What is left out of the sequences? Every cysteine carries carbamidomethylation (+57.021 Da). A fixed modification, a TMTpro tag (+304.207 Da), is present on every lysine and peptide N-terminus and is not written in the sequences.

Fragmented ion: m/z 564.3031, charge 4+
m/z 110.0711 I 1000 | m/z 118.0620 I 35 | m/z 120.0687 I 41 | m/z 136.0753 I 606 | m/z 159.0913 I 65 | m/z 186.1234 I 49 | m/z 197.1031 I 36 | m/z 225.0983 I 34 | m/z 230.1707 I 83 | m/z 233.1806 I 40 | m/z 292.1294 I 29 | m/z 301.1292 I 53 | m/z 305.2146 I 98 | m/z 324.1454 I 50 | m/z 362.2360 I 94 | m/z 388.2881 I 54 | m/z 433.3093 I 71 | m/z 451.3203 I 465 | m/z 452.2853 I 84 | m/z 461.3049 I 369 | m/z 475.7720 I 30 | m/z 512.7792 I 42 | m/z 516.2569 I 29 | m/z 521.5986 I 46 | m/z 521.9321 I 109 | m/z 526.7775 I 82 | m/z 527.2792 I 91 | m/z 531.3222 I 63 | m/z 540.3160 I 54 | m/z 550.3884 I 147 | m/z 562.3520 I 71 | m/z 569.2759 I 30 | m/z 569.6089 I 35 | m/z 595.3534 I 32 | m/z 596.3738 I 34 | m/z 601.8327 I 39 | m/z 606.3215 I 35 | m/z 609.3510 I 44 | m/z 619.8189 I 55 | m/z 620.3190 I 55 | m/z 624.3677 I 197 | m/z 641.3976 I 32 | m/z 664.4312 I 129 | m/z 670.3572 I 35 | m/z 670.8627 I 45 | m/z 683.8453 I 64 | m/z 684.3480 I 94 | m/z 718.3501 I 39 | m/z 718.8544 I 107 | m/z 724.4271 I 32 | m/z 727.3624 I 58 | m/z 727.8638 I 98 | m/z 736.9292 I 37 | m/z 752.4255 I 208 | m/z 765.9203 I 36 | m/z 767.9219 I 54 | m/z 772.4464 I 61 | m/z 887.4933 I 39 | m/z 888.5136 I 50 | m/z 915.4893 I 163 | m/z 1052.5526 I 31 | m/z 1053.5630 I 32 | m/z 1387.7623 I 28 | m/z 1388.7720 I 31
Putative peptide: GVYQYHWQSHNVK (high, 90%)
Formula: C92[13C]14H154N24[15N]4O26 | Calculated monoisotopic mass: 2253.1940 Da | Error: -4.7 ppm | Share of listed intensity explained: 79% | Source protein: Unconventional myosin-Ie (MYO1E, Q12965)
Matched peaks:
m/z 110.07: Imm-H
m/z 136.08: Imm-Y
m/z 451.32: y(1)
m/z 461.30: b(2)
m/z 752.43: b(4)
m/z 624.37: b(3)
m/z 915.49: b(5)
m/z 550.39: y(2)
m/z 664.43: y(3)
m/z 718.85: b(9)-NH3++
m/z 727.86: b(9)++ isotope
m/z 305.21: whole tag
m/z 362.24: b(1)
m/z 684.35: b(8)++ isotope
m/z 527.28: b(6)++ isotope
m/z 526.78: b(6)++
m/z 433.31: a(2)
m/z 159.09: Imm-W
m/z 683.85: b(8)++
m/z 727.36: b(9)++
m/z 620.32: b(7)++ isotope
m/z 619.82: b(7)++
m/z 301.13: internal YH
m/z 888.51: y(5)
m/z 324.15: internal HW
m/z 670.86: y(8)++ isotope
m/z 887.49: a(5)
m/z 601.83: y(7)++
m/z 197.10: internal SH-CO
m/z 670.36: y(8)++
m/z 225.10: internal SH
m/z 596.37: a(3)
m/z 1053.56: b(6) isotope
m/z 724.43: a(4)
m/z 1052.55: b(6)
m/z 292.13: internal YQ

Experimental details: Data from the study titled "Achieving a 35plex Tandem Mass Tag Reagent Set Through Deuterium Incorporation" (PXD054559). Sample origin: Homo sapiens. Experimental condition: material: cells. Proteolysis: trypsin. Dissociation method: HCD.